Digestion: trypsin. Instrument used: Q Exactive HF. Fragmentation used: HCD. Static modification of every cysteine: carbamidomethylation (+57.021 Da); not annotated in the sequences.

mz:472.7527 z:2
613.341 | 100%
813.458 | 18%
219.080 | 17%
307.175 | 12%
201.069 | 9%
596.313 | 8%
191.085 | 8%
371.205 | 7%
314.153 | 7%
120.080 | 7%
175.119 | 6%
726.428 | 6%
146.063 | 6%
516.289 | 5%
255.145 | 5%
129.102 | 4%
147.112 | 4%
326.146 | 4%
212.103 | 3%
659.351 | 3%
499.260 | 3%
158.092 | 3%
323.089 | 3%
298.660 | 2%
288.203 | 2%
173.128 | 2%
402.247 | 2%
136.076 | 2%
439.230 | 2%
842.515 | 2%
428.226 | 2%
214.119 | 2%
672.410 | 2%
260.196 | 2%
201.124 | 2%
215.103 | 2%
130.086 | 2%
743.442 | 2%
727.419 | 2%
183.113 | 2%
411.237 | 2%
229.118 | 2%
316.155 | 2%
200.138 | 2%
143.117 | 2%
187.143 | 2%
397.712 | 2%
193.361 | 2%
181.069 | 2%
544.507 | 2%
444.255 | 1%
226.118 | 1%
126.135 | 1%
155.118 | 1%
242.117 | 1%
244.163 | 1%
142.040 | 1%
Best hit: MSIPNNLR
Confidence: 99%
Explained intensity: 73%
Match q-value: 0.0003
Labelled peaks:
175.119	y1 +R
288.203	y2 +L
402.247	y3 +N
516.289	y4 +N
613.341	y5 +P
307.175	y5^2
726.428	y6 +I
813.458	y7 +S
219.080	b2 +MS
158.092	y1-NH3
499.260	y4-NH3
596.313	y5-NH3
298.660	y5-NH3^2
201.069	b2-H2O
314.153	b3-H2O
191.085	a2
173.128	int(SI-CO)
183.113	int(SI-H2O)
201.124	int(SI)
212.103	int(PN)
326.146	int(PNN)
439.230	int(IPNN)